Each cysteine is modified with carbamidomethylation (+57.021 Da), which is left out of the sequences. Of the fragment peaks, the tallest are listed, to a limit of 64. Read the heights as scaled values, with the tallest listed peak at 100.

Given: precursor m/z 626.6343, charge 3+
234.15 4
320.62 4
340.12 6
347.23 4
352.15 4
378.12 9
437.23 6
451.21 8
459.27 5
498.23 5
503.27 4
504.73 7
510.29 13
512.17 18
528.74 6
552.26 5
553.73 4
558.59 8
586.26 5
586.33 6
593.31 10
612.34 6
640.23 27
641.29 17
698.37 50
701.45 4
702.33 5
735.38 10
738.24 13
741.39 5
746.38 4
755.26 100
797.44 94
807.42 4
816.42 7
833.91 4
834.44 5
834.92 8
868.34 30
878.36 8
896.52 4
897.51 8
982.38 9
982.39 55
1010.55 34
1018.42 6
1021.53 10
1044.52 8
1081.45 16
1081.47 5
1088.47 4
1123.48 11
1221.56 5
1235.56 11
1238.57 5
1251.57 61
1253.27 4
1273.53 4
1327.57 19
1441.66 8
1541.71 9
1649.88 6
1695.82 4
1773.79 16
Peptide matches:
* HDSGDQDINVVSTYISK (firm)
Modifications: none
Theoretical neutral mass: 1876.8803 Da
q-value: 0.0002
Protein: 5'-nucleotidase (NT5E, P21589)
Residues: 518-534
Protein's organism: Homo sapiens
Order not shown by the fragments: H1-S3, S12-T13, S16-K17
Peak identities: b7 at 755.26, y7 at 797.44, b9 at 982.39, y6 at 698.37, y9 at 1010.55, b8 at 868.34, b6 at 640.23, b5 at 512.17, b10 at 1081.45, y4 at 510.29, b7-NH3 at 738.24, b3 at 340.12, y13^2+ at 741.39, y3 at 347.23, b6^2+ at 320.62, y2 at 234.15, int. STY at 352.15, y8 at 896.52

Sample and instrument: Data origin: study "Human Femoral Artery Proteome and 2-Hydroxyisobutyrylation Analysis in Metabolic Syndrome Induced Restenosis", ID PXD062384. Sample from Homo sapiens. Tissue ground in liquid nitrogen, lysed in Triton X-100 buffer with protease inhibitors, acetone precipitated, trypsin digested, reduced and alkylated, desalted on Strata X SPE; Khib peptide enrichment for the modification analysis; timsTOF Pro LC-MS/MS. Protease: trypsin. The measurements were made on timsTOF Pro. The software merged each recognised isotope cluster into one peak at charge 1.